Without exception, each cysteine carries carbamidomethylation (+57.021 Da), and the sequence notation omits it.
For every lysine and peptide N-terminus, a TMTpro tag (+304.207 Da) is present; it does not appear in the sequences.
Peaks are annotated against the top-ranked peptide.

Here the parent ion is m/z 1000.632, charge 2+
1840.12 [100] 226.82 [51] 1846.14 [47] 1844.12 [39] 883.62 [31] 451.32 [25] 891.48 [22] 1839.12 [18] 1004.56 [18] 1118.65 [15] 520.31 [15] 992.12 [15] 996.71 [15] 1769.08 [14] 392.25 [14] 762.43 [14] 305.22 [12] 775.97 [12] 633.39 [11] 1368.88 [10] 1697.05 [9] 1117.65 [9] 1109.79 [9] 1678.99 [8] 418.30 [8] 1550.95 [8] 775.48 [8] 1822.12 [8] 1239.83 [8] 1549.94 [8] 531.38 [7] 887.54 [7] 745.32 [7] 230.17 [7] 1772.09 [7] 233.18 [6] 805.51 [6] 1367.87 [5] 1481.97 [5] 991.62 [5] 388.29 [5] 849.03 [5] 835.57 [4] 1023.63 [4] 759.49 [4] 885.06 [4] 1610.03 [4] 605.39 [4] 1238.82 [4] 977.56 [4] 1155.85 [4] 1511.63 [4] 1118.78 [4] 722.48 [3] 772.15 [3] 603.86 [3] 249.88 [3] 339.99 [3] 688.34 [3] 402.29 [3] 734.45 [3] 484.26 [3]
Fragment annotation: 305.22 (intact tag) | 392.25 (b1) | 451.32 (y1) | 520.31 (b2) | 605.39 (a3) | 633.39 (b3) | 762.43 (b4) | 775.48 (b8 2+) | 775.97 (b8 2+ iso1) | 883.62 (y2) | 891.48 (b5) | 991.62 (precursor-H2O 2+) | 992.12 (precursor-NH3 2+) | 996.71 (y3) | 1004.56 (b6) | 1109.79 (y4) | 1117.65 (b7) | 1238.82 (y5) | 1367.87 (y6) | 1549.94 (b8) | 1550.95 (b8 iso1)
Candidate: SQLEEIIKK - confident, 99%
Formula: C72[13C]21H161N15[15N]6O25
Theoretical neutral mass: 1999.2499 Da
Backbone bonds with an ion: 8 of 8
Measured neutral mass: 1999.249 Da
Residues whose order the peaks leave open: none

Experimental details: Protein cleavage by trypsin. For these measurements the instrument was Orbitrap Fusion Lumos.